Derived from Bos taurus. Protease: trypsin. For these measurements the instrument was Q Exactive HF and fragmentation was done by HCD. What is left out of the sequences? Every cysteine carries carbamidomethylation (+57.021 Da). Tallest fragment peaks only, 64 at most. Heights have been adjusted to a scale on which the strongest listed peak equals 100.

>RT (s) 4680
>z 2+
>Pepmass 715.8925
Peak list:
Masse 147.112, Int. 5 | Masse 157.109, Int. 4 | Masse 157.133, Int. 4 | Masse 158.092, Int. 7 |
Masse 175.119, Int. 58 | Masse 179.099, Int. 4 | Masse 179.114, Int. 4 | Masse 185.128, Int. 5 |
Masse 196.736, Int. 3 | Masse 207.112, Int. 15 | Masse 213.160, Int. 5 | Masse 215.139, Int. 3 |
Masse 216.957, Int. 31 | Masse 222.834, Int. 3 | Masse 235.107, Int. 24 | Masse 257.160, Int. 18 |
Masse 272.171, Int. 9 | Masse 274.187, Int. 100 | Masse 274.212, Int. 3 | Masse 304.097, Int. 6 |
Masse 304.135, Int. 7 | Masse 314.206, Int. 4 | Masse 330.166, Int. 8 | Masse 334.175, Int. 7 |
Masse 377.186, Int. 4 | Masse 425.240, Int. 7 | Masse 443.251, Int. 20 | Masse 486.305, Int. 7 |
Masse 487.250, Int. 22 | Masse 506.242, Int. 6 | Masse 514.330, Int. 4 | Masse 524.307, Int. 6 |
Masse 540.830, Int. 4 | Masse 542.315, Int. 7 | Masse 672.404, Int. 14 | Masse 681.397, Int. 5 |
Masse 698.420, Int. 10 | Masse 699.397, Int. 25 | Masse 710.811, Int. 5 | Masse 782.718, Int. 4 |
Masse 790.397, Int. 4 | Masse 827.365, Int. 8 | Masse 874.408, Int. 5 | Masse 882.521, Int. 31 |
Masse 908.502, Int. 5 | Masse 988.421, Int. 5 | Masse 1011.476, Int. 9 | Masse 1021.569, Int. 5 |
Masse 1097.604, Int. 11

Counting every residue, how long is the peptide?
12 residues long.

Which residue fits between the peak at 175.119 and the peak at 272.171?
Observed difference: 97.052. Matching residue: proline (P). Residue mass: 97.053.

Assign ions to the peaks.
m/z 175.119: y1
m/z 272.171: y2
m/z 486.305: y4
m/z 882.521: y7
m/z 1097.604: y9
m/z 235.107: b2
m/z 334.175: b3
m/z 157.109: y1-H2O
m/z 158.092: y1-NH3
m/z 207.112: a2

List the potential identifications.
SFVSQPWITIPR, 99%